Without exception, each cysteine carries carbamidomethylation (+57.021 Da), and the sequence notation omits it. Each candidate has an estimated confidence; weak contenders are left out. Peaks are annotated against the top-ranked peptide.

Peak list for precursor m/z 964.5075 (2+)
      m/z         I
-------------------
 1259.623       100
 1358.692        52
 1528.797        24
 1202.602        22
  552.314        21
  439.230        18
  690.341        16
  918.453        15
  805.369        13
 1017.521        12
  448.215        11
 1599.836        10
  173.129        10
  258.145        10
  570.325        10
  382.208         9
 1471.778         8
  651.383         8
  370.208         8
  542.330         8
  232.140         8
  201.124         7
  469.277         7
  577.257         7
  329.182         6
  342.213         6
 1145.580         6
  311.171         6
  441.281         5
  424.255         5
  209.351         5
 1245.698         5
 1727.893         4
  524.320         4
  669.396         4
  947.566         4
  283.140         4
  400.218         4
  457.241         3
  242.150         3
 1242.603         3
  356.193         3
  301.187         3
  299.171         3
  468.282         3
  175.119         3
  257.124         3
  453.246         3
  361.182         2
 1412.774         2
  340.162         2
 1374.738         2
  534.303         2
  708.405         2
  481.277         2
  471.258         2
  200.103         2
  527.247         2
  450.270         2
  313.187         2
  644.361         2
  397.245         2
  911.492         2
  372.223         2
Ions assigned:
m/z 175.119: y(1) +R
m/z 232.140: y(2) +G
m/z 361.182: y(3) +E
m/z 448.215: y(4) +S
m/z 577.257: y(5) +E
m/z 690.341: y(6) +L
m/z 805.369: y(7) +D
m/z 918.453: y(8) +L
m/z 1017.521: y(9) +V
m/z 1145.580: y(10) +Q
m/z 1202.602: y(11) +G
m/z 1259.623: y(12) +G
m/z 1358.692: y(13) +V
m/z 1471.778: y(14) +L
m/z 1528.797: y(15) +G
m/z 1599.836: y(16) +A
m/z 1727.893: y(18) +GA
m/z 201.124: b(2) +TV
m/z 258.145: b(3) +G
m/z 329.182: b(4) +A
m/z 400.218: b(5) +A
m/z 457.241: b(6) +G
m/z 570.325: b(7) +L
m/z 669.396: b(8) +V
m/z 911.492: b(11) +GGQ
m/z 1242.603: y(12)-NH3
m/z 311.171: b(4)-H2O
m/z 382.208: b(5)-H2O
m/z 439.230: b(6)-H2O
m/z 552.314: b(7)-H2O
m/z 651.383: b(8)-H2O
m/z 708.405: b(9)-H2O
m/z 173.129: a(2)
m/z 301.187: a(4)
m/z 372.223: a(5)
m/z 542.330: a(7)
m/z 200.103: int. GAA
m/z 242.150: int. AGL
m/z 257.124: int. GAAG
m/z 299.171: int. VGAA
m/z 313.187: int. AAGL
Peptide: TVGAAGLVGGQVLDLESEGR
Match confidence: 99%
Modifications: none | Molecular formula: C81H138N24O30 | Calculated mass: 1927.0011 Da | Precursor error: -0.3 ppm | Explained intensity: 85% | Backbone bonds with an ion: 18 of 19 | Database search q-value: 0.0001 | Protein: dimethylallyltranstransferase (crtE, P72683) | Species: Synechocystis sp. | Neutral mass: 1927.000 Da | Order not shown by the fragments: T1-V2

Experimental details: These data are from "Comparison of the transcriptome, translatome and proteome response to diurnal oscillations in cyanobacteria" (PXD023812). Sample source (organism): Synechocystis sp. PCC 6803 substr. GT-I. The sample: strain: PCC 6803 substrain GT-I; material: cells; medium: BG-11; setting: turbidostat photobioreactor, artificial day-night light regime, 7% CO2. Enzyme: trypsin. Acquisition details: instrument Q Exactive HF, fragmentation HCD.